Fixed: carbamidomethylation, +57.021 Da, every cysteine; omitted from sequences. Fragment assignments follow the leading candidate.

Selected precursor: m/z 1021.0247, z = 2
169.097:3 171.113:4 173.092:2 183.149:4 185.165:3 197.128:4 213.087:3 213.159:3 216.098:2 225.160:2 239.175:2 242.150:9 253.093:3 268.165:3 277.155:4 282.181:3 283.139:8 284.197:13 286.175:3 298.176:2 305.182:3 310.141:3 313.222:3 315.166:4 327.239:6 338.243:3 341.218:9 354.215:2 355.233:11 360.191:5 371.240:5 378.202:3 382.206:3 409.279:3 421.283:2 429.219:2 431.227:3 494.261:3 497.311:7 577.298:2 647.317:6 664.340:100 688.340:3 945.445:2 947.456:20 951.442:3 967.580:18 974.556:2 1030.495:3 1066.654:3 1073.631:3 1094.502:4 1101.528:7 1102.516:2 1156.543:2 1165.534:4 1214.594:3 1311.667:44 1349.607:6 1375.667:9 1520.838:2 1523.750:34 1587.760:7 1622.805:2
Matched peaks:
mz,ion
664.340,y5
947.456,y8 +PAD
1094.502,y9 +M(ox)
1165.534,y10 +A
1375.667,y12 +PI
688.340,y12^2
1587.760,y14 +PD
171.113,b2 +LG
284.197,b3 +I
355.233,b4 +A
647.317,y5-NH3
1030.495,y9-CH4SO
1101.528,y10-CH4SO
1311.667,y12-CH4SO
1523.750,y14-CH4SO
327.239,a4
242.150,int(GIA)
268.165,int(AVP)
282.181,int(PIA)
310.141,int(PDP)
341.218,int(GIAV)
429.219,int(PIAM(ox))
494.261,int(PDPIA)
What it could be:
1) LGIAVPDPIAM(ox)PADPYTQR [99%]
Elemental formula: C91H145N23O28S | Monoisotopic mass: 2040.0350 Da | Intensity explained: 68% | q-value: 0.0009 | Order not shown by the fragments: L1-G2, P6-D7, P8-I9, P12-D14, P15-R19

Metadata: Conditions of this sample: organism: Cuerna striata; material: spermatostyles (pooled from several males); extract: SDS-PAGE gel slice, in-gel tryptic digest; fraction: gel slice 3. Protein digestion was performed with trypsin. Instrument for these spectra: Orbitrap Fusion Lumos.